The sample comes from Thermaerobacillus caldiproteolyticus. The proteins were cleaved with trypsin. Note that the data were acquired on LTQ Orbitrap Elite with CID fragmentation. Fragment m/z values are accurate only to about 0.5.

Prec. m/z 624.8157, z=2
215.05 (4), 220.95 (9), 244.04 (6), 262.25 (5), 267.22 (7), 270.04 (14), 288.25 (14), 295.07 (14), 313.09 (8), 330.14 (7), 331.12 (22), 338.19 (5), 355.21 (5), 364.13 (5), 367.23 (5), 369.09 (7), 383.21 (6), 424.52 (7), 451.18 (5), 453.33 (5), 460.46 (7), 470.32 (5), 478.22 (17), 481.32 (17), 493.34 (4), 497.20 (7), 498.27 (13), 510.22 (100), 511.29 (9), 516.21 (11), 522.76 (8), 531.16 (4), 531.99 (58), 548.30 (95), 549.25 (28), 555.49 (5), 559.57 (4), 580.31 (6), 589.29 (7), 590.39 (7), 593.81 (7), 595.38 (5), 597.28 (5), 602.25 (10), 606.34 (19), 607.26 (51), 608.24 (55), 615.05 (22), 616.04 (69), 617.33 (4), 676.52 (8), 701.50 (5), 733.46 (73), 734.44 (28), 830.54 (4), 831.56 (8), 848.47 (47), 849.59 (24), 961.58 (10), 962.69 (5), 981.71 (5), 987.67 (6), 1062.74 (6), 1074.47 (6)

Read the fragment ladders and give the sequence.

Neutral precursor mass: 1247.617 Da, from m/z 624.8157 at charge 2+.

Here is the y series, read from the C-terminus and starting from water plus a proton (19.018):
y 451.18: +432.16 = a gap of unknown composition
y 548.30: +97.12 = P
y 676.52: +128.22 = K/Q
y 733.46: +56.94 = G
y 848.47: +115.01 = D
y 961.58: +113.11 = L/I
y 1062.74: +101.16 = T
The whole peptide (MH+) lies 185.88 above the last y ion, matching a gap that may be W, or A + D, or E + G, or S + V (this step gives no order)

b ladder as read from the N-terminus, with a proton (1.007) as the base:
b 288.25: +287.24 = a gap that may be M + R, or T + W (this step gives no order)
b 516.21: +227.96 = a gap that may be D + L/I, or E + V, or M + P, or N + N (this step gives no order)
b 701.50: +185.29 = a gap that may be A + N, or G + K/Q (this step gives no order)
b 1074.47: +372.97 = a gap of unknown composition
From the last b ion to the whole peptide (MH+ - H2O): 156.14 = R

Given the precursor mass, the b ion at 1074.47 and the y ion at 451.18 break bonds that are 276.02 apart: a gap that may be E + F, or E + M(+15.99), or L/I + Y (this step gives no order)

Partial sequence: [gap 185.88]TLDG(K/Q)P[gap 276.02]R. L stands for leucine or isoleucine, which have the same mass.

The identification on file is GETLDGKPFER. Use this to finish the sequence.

The gap of 185.88 is GE, calculated 186.064.
The gap of 276.02 is FE, calculated 276.111.
Calculated mass 1247.615 Da; observed 1247.617 Da.

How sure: very strong
Interpreted peaks: {"548.30": "y4", "733.46": "y6", "616.04": "p-H2O++", "531.99": "y9++", "848.47": "y7", "549.25": "y4 isotope", "734.44": "y6 isotope", "849.59": "y7 isotope", "481.32": "y8++", "288.25": "b3", "270.04": "b3-H2O", "498.27": "b5-H2O", "516.21": "b5", "961.58": "y8", "676.52": "y5", "1074.47": "b10", "383.21": "b4-H2O", "1062.74": "y9", "962.69": "y8 isotope", "701.50": "b7", "451.18": "y3", "367.23": "y6++", "830.54": "y7-H2O"}